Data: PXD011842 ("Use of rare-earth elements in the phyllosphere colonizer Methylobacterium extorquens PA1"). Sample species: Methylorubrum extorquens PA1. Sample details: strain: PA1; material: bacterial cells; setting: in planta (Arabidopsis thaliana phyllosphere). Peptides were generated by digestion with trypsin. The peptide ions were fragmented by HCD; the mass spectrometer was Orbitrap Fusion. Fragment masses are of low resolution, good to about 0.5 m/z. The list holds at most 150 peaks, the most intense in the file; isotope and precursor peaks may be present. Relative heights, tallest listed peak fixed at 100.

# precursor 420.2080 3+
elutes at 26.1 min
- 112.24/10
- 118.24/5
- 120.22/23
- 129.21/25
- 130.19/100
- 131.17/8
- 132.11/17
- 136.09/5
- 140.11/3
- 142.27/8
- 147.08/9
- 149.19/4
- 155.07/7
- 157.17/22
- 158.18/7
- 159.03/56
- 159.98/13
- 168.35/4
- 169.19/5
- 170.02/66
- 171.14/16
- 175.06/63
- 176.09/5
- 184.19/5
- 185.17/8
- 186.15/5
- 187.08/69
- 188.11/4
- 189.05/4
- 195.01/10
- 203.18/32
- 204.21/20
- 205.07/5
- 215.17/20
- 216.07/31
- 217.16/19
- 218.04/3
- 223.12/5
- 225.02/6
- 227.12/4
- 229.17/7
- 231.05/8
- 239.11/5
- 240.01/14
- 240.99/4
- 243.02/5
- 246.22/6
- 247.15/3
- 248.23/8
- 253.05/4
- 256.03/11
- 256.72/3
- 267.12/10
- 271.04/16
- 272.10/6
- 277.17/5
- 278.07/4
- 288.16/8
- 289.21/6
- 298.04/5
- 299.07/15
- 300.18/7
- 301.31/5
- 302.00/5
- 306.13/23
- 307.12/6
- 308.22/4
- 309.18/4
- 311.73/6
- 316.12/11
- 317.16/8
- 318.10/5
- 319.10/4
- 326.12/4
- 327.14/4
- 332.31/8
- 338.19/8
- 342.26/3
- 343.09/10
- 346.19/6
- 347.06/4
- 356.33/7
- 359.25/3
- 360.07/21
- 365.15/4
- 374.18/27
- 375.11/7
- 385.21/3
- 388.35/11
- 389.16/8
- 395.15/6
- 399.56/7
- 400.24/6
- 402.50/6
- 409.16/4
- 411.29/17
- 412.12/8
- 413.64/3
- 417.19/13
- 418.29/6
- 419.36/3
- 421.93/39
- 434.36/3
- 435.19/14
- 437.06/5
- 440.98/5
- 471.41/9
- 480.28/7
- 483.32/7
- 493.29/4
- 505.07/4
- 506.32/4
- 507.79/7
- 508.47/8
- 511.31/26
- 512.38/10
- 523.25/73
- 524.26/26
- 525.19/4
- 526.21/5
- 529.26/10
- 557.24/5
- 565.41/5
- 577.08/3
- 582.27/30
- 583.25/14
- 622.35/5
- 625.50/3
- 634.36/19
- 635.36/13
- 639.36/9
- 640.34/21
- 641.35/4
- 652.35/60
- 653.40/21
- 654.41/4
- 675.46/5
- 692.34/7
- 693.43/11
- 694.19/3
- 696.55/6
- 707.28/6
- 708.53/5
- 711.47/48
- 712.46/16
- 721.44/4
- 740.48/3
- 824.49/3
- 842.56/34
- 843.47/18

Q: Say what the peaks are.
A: y1+ +K (147.08), y4+ +GIG (374.18), y5+ +H (511.31), y6+ +E (640.34), y7+ +A (711.47), y8+ +M (842.56), y9++ +V (471.41), b2+ +TT (203.18), b4+ +DV (417.19), y1-H2O+ (129.21), a2+ (175.06), y4+ isotope (375.11), y5+ isotope (512.38), y6+ isotope (641.35), y7+ isotope (712.46), y8+ isotope (843.47)

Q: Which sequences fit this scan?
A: {"TTDVMAEHGIGK": "99%"}

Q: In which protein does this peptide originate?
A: ABC transporter substrate-binding protein (BK022_06645, A0A1S1P7X0), residues 289 to 300; the same sequence is also encoded elsewhere (other genes: 1).

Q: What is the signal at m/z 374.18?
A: You are looking at y4+ at m/z 374.18, which corresponds to the last 4 residues (GIGK), charge 1+.

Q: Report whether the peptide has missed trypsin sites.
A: None were missed.

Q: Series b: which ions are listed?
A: b2 and b4.